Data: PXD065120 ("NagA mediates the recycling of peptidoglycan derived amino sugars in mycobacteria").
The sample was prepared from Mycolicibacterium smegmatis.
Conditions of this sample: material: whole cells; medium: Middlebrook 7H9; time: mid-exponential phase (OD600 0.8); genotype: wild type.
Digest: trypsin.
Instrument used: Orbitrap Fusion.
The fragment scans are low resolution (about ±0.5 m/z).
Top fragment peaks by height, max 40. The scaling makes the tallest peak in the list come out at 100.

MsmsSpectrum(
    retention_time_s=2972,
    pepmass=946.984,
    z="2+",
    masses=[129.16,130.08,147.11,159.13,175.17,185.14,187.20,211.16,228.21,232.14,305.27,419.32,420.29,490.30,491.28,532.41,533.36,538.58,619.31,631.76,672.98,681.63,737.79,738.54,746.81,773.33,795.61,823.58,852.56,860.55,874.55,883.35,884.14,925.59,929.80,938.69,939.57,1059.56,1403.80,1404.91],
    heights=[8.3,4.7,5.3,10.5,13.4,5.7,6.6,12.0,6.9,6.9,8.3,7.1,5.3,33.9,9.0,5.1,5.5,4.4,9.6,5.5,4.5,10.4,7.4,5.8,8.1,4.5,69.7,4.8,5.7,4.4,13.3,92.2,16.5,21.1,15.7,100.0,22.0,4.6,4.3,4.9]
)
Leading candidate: ARFDEATREWVLNGTK (confident, 99%)
Modifications: none
Intensity explained: 25%
Cleavages seen: 9 of 15
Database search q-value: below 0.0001
Source protein: Acyl-CoA dehydrogenase (MSMEG_0531, A0QPV4)
Residues: 144-159
Identified fragments: y1-H2O (129.16), y1 (147.11), Imm-W (159.13), b2-NH3 (211.16), b2 (228.21), y3 (305.27), y4 (419.32), b4 (490.30), b4 iso1 (491.28), y5 (532.41), b5 (619.31), b10^2 (631.76), b11^2 (681.63), b7-H2O (773.33), b14^2 (823.58), b9-NH3 (1059.56), y12 (1403.80)